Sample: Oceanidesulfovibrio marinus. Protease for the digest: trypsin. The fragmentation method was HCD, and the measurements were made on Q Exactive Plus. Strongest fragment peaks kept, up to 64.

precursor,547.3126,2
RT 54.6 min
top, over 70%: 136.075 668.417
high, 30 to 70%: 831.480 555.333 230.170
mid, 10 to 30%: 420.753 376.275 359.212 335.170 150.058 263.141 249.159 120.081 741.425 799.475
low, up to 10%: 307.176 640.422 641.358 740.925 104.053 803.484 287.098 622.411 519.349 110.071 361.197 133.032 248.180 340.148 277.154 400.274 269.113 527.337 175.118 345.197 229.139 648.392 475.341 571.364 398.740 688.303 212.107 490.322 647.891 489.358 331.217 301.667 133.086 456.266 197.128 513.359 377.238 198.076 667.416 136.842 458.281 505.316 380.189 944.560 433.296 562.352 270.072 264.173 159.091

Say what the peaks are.
y1 +M	150.058
y2 +L	263.141
b1 +[TMT6plex]-E	359.212
b2 +P	456.266
b3 +V	555.333
b4 +I	668.417
b5 +Y	831.480
b6 +L	944.560
a1	331.217
a3	527.337
a4	640.422
a5	803.484
internal PV	197.128
internal IY-CO	249.159
internal IY	277.154
immonium M	104.053
immonium Y	136.075
intact tag	230.170

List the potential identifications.
#1 [TMT6plex]-EPVIYLM 95%

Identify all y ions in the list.
y1 and y2.

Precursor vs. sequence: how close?
Calculated m/z: 547.3119; error: +1.3 ppm.

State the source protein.
CTP synthase (pyrG, A0A6P1ZC07), residues 411 to 417.